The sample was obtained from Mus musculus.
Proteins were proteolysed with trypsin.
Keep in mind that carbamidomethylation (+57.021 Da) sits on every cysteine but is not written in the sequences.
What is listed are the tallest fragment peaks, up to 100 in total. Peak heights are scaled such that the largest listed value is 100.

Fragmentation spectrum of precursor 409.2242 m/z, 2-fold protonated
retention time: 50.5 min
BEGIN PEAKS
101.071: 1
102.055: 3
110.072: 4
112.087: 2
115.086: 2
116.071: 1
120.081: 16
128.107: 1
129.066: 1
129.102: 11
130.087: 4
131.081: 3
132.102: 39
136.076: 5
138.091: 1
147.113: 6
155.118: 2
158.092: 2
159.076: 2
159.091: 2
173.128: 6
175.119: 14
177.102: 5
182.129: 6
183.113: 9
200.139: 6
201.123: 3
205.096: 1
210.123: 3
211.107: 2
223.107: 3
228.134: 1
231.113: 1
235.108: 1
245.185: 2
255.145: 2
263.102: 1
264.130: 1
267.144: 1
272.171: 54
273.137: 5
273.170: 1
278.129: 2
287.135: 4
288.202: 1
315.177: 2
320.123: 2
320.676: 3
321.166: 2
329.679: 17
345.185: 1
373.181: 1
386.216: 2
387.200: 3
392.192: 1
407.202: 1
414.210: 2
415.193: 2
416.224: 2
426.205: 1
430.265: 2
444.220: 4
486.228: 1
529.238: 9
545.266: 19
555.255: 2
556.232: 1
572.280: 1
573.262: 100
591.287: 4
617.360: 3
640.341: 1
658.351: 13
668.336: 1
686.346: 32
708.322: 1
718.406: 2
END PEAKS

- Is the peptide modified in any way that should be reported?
  Modifications to report: none.

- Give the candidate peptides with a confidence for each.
    SAREEIL [0.98]

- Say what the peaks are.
  102.055 is immonium E | 112.087 is immonium R-17 | 131.081 is a2 | 132.102 is y1 | 159.076 is b2 | 245.185 is y2 | 278.129 is b5-18^2 | 287.135 is b5^2 | 315.177 is b3 | 415.193 is internal REE | 416.224 is a4 | 426.205 is b4-18 | 444.220 is b4 | 486.228 is internal AREE | 545.266 is a5 | 555.255 is b5-18 | 556.232 is b5-17 | 573.262 is b5 | 658.351 is a6 | 668.336 is b6-18 | 686.346 is b6

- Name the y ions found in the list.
  y1 and y2.

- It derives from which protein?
  Dyslexia-associated protein KIAA0319-like protein (Kiaa0319l, Q8K135), residues 1042 to 1048; it is shared, with other genes numbering 1.

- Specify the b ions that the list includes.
  b2, b3, b4, b5 and b6.

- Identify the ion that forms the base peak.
  mz=573.262; ion=b5; description=the first 5 residues (SAREE), charge 1+